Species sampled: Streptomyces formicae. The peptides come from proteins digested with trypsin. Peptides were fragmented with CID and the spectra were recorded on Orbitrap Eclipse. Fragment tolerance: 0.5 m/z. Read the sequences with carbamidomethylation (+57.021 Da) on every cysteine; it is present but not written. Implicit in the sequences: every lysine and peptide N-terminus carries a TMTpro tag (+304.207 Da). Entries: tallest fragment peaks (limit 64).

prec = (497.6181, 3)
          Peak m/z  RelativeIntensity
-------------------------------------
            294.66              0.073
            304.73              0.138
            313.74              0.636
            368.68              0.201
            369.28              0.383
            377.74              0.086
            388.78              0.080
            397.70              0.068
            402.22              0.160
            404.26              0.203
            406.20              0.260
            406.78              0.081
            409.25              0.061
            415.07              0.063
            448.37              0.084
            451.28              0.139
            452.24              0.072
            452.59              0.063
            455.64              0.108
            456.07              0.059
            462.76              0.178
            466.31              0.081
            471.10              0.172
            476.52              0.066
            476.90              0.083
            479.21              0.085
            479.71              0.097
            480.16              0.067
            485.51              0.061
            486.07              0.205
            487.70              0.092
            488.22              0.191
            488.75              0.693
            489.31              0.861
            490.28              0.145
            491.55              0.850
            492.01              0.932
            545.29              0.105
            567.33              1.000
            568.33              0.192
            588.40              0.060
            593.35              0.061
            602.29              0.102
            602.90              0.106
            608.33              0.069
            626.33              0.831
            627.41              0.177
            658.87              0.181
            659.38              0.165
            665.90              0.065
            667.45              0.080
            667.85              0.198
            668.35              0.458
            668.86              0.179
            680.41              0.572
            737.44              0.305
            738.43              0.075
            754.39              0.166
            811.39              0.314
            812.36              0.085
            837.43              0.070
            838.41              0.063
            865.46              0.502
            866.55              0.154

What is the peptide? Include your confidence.
* VYIGQHSNLR (99%)

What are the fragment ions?
mz,ion
313.74,y5++
377.74,y6++
402.22,y3
404.26,b1
406.20,y7++
462.76,y8++
489.31,y4
490.28,y4 isotope
491.55,p-H2O+++
545.29,b7++
567.33,b2
568.33,b2 isotope
593.35,b8-H2O++
602.29,b8++
608.33,y5-H2O
626.33,y5
627.41,y5 isotope
658.87,b9++
680.41,b3
737.44,b4
738.43,b4 isotope
754.39,y6
811.39,y7
812.36,y7 isotope
865.46,b5
866.55,b5 isotope

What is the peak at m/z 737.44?
Ion: b4. m/z: 737.44. Corresponds to the first 4 residues (VYIG), charge 1+.